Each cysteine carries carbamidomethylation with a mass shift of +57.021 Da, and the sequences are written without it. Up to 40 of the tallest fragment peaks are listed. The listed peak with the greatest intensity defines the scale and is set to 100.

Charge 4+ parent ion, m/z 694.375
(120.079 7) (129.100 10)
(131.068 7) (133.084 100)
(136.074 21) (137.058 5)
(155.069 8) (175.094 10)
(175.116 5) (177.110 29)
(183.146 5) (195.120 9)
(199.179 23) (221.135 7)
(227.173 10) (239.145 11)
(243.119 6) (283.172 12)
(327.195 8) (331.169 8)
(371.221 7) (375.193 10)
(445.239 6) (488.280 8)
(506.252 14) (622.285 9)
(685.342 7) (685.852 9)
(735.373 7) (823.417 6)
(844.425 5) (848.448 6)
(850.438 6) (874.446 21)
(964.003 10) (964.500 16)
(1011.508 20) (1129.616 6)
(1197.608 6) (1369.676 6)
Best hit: ILENAGHLPLAYITASVHGLTDIAER, 0.90
Molecular formula: C124H200N34O38; Monoisotopic mass: 2773.4763 Da; Explained intensity: 44%; Bonds covered: 11 of 25; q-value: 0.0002; Precursor neutral mass: 2773.471 Da; Order not fixed by the main ion series: E3-H7, P9-A11, Y12-I13, T14-A15, S16-V17, G19-D22, A24-E25
Annotation:
(120.079 7)(unassigned) (129.100 10)(unassigned)
(131.068 7)(unassigned) (133.084 100)(unassigned)
(136.074 21)(immonium Y) (137.058 5)(unassigned)
(155.069 8)(unassigned) (175.094 10)(unassigned)
(175.116 5)(y1) (177.110 29)(unassigned)
(183.146 5)(unassigned) (195.120 9)(unassigned)
(199.179 23)(a2) (221.135 7)(unassigned)
(227.173 10)(b2) (239.145 11)(unassigned)
(243.119 6)(unassigned) (283.172 12)(unassigned)
(327.195 8)(unassigned) (331.169 8)(unassigned)
(371.221 7)(unassigned) (375.193 10)(y3)
(445.239 6)(internal PLAY) (488.280 8)(y4)
(506.252 14)(y9²⁺) (622.285 9)(unassigned)
(685.342 7)(y13²⁺) (685.852 9)(unassigned)
(735.373 7)(b7) (823.417 6)(y15²⁺)
(844.425 5)(unassigned) (848.448 6)(b8)
(850.438 6)(y16-NH3²⁺) (874.446 21)(y8)
(964.003 10)(y18²⁺) (964.500 16)(y18²⁺ 13C)
(1011.508 20)(y9) (1129.616 6)(b11)
(1197.608 6)(y11) (1369.676 6)(y13)

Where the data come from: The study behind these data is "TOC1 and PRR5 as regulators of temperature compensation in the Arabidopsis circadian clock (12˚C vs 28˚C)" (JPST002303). Organism of origin: Arabidopsis thaliana. The proteins underwent trypsin digestion. Precursors were fragmented using HCD; instrument: Orbitrap Exploris 480.